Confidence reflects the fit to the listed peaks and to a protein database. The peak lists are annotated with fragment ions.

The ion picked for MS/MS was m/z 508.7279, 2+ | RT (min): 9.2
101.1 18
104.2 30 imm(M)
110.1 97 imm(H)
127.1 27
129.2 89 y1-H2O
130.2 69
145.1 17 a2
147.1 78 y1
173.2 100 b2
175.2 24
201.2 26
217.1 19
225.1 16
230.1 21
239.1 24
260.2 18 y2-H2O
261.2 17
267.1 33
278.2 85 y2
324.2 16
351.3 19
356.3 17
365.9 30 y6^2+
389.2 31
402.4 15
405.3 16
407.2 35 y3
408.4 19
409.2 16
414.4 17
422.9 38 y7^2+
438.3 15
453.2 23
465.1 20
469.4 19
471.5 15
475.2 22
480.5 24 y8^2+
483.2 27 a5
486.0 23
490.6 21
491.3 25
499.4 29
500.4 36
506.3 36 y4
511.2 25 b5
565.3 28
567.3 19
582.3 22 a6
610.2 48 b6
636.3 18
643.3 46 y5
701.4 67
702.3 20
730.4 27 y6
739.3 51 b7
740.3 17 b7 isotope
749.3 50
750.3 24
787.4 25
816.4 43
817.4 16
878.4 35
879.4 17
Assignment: GDNSHVEMK
Estimated confidence: 99%
Modified residues: none
Chemical formula: C40H65N13O16S
Calculated mass: 1015.4393 Da
Mass error: +1.9 ppm
Share of listed intensity explained: 47%
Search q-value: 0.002
Protein match: Transferrin receptor protein 1 (Tfrc, Q62351)
Protein positions: 31-39
Neutral mass: 1015.441 Da
Specificity: one end was not made by the enzyme
Residues whose order the peaks leave open: none

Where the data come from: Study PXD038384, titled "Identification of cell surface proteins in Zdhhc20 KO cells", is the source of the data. Sample source (organism): Mus musculus. Cell surface proteins biotinylated with Sulfo-NHS-SS-biotin and enriched, then digested; about 1 µg loaded on Evotips and separated on an Evosep One (15 cm column, 44 min) coupled to an Orbitrap Fusion Lumos, positive mode, with ion trap CID MS2. The proteins had been digested by trypsin. MS instrument: Orbitrap Fusion Lumos | fragmentation: HCD. MS2 resolution: low (0.5 m/z tolerance).